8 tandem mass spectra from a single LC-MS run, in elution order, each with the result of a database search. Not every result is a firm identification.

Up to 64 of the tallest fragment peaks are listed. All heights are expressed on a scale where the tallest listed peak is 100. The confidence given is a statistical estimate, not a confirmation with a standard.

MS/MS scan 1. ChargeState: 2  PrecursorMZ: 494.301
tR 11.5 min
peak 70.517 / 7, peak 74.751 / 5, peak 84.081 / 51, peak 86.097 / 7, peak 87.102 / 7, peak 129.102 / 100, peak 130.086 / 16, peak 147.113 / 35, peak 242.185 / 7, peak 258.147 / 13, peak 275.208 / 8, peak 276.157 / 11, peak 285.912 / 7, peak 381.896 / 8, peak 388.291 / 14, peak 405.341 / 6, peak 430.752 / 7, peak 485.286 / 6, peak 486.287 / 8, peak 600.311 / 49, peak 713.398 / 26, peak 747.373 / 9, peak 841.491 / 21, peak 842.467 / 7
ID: IRTNDLKK
Confidence: 0.99
Modified residues: none
Monoisotopic mass: 986.5873 Da
Protein's organism: Bacillus atrophaeus
Order not fixed by the main ion series: I1-N4
Peak annotations: 129.10 y1-H2O | 84.08 immonium K-NH3 | 600.31 b5 | 147.11 y1 | 713.40 b6 | 841.49 b7 | 130.09 y1-NH3 | 388.29 y3 | 275.21 y2 | 86.10 immonium L/I | 242.19 internal-LK | 485.29 b4

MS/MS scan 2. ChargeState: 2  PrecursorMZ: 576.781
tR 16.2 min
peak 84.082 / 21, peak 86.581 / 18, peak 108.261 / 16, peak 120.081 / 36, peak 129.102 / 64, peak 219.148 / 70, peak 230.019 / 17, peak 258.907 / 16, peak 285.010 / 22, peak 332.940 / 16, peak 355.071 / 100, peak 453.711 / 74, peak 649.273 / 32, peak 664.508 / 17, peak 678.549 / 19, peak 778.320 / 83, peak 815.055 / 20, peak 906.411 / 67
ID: FVKEEESER
Confidence: 0.90
Modified residues: none
Monoisotopic mass: 1151.5459 Da
Protein's organism: Bacillus atrophaeus
Order not fixed by the main ion series: F1-V2, E5-R9
Peak annotations: 778.32 y6 | 453.71 y7^2 | 219.15 a2 | 906.41 y7 | 120.08 immonium F | 649.27 y5 | 84.08 immonium K-NH3

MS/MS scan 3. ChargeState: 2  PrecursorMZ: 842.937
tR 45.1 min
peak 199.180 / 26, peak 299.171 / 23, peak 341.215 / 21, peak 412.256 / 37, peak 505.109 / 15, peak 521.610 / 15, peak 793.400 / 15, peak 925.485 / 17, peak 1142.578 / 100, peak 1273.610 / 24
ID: ILNAMPDNQNVKAEK
Confidence: 0.60
Peak annotations: 1142.58 y10 | 412.26 b4 | 199.18 a2 | 1273.61 y11 | 299.17 internal-LNA | 341.22 b3

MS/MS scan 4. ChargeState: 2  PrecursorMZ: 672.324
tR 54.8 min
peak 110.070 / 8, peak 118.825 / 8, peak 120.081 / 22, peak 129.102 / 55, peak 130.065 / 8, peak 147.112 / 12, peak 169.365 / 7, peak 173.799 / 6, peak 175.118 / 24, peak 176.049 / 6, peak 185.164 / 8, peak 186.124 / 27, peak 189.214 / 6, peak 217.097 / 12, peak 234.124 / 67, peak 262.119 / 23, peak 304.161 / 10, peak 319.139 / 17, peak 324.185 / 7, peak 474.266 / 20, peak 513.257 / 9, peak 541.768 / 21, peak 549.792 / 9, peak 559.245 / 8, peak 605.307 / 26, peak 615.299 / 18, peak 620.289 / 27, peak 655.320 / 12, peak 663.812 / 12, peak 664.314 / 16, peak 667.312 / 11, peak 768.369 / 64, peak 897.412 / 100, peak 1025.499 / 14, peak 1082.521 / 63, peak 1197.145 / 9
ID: NFGKEYMGIER
Confidence: 0.99
Modified residues: none
Monoisotopic mass: 1342.6340 Da
Protein's organism: Bacillus atrophaeus
Order not fixed by the main ion series: G8-I9
Peak annotations: 897.41 y7 | 234.12 a2 | 768.37 y6 | 1082.52 y9 | 186.12 internal-GK | 605.31 y5 | 175.12 y1 | 262.12 b2 | 120.08 immonium F | 541.77 y9^2 | 474.27 y4 | 615.30 y10^2 | 319.14 b3 | 664.31 prec-NH3^2+i | 1025.50 y8 | 663.81 prec-NH3^2 | 304.16 y2 | 513.26 y8^2 | 559.25 b5-NH3

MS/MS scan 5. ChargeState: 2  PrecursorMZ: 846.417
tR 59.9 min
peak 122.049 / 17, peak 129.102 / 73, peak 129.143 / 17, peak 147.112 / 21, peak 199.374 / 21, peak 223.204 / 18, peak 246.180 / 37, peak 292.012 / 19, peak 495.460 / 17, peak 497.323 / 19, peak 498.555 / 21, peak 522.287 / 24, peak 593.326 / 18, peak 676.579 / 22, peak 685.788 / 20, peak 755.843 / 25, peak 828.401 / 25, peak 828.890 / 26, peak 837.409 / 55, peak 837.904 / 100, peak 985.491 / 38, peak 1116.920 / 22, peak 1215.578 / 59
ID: QGYKTEYQTAFEVK
Confidence: 0.90
Modified residues: none
Monoisotopic mass: 1690.8203 Da
Protein's organism: Bacillus atrophaeus
Order not fixed by the main ion series: Q1-K4, T5-E6, Y7-T9, F11-E12
Peak annotations: 837.90 prec-NH3^2 | 129.10 y1-H2O | 1215.58 y10 | 837.41 prec-H2O^2 | 985.49 y8 | 246.18 y2 | 522.29 y4 | 147.11 y1 | 593.33 y5

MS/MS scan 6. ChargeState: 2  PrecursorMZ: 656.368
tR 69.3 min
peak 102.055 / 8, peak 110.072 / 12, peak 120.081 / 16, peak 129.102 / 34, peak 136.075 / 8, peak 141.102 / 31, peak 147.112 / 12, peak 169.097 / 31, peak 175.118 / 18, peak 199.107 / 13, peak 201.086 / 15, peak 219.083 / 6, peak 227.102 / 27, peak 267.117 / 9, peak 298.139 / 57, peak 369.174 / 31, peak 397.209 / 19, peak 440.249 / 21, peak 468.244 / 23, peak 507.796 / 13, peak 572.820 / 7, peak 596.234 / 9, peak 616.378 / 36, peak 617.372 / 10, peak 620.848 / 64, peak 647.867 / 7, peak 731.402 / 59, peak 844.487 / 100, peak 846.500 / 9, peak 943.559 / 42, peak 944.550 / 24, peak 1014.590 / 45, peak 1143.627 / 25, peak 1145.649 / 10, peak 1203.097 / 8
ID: APEAVIDALKER
Confidence: 0.99
Modified residues: none
Monoisotopic mass: 1310.7194 Da
Protein's organism: Bacillus atrophaeus
Order not fixed by the main ion series: A8-E11
Peak annotations: 844.49 y7 | 620.85 y11^2 | 731.40 y6 | 298.14 b3 | 1014.59 y9 | 943.56 y8 | 616.38 y5 | 141.10 a2 | 169.10 b2 | 369.17 b4 | 227.10 internal-PE | 1143.63 y10 | 468.24 b5 | 440.25 a5 | 397.21 internal-PEAV | 175.12 y1 | 201.09 internal-EA | 507.80 y9^2 | 199.11 internal-PE-CO | 102.06 immonium E

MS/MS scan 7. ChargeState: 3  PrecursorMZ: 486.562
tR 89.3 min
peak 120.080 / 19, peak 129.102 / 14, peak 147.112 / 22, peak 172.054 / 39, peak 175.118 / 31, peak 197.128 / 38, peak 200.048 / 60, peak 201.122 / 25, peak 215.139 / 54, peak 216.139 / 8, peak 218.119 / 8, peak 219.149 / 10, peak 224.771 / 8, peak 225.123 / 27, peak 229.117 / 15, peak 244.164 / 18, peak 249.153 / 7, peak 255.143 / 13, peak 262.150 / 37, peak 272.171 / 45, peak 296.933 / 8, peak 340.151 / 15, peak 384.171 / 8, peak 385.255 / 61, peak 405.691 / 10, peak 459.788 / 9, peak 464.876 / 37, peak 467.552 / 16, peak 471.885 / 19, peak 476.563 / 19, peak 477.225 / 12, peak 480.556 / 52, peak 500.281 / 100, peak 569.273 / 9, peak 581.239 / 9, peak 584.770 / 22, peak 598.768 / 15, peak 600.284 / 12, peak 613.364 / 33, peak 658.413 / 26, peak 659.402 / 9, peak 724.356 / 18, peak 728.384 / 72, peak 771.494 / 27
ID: unidentified

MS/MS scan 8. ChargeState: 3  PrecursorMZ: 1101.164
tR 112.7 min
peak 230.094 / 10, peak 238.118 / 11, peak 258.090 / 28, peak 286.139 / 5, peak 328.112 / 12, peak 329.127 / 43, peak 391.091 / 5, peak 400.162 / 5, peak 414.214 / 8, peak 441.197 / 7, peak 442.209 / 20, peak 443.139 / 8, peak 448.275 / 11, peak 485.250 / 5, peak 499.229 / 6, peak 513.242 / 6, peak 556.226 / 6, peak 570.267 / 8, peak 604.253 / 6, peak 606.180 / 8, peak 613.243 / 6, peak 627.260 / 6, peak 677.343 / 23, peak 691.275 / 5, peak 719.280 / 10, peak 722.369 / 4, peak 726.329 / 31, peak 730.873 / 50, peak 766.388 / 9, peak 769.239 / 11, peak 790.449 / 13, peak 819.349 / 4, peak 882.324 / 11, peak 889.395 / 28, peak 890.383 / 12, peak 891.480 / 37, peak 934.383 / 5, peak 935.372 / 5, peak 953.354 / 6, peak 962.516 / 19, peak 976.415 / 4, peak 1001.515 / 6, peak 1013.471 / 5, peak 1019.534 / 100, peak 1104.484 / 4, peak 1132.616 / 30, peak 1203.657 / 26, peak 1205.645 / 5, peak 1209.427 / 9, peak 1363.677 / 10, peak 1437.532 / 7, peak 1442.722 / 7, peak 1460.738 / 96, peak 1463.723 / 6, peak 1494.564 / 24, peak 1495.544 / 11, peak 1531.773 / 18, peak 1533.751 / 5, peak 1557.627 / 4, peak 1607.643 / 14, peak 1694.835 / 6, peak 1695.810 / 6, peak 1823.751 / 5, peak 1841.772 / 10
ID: AVDPDDIYSQDC(cam)DIYAPC(cam)ALGATINDSTIK
Confidence: 0.99
Modified residues: carbamidomethylation on C12 and carbamidomethylation on C18
Monoisotopic mass: 3300.4802 Da
Protein's organism: Bacillus atrophaeus
Order not fixed by the main ion series: A1-D3, P4-D6, D11-D13, T23-I24, N25-D26, S27-K30
Peak annotations: 1019.53 y10 | 1460.74 y14 | 730.87 y14^2 | 329.13 internal-APC(cam) | 891.48 y8 | 726.33 b7 | 1132.62 y11 | 258.09 internal-PC(cam) | 889.40 b8 | 1203.66 y12 | 1494.56 b13 | 677.34 y6 | 442.21 internal-PC(cam)AL | 962.52 y9 | 1531.77 y15 | 1607.64 b14 | 328.11 internal-DPD | 448.28 y4 | 230.09 internal-PC(cam)-CO | 1841.77 b16 | 1363.68 y13 | 766.39 y15^2 | 443.14 internal-DPDD | 570.27 internal-PC(cam)ALGA | 441.20 internal-PDDI | 1442.72 y14-H2O | 1694.84 y16 | 1001.52 y10-H2O | 613.24 b6 | 499.23 internal-PC(cam)ALG | 391.09 internal-DC(cam)D | 286.14 b3 | 1823.75 b16-H2O | 400.16 internal-APC(cam)A | 722.37 y14-NH3^2 | 1104.48 b10 | 976.42 b9

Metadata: The sample comes from Bacillus atrophaeus ATCC 9372. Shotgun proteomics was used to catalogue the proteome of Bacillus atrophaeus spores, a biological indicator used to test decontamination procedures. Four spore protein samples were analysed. The proteins were cleaved with trypsin. Source instrument: Q Exactive HF.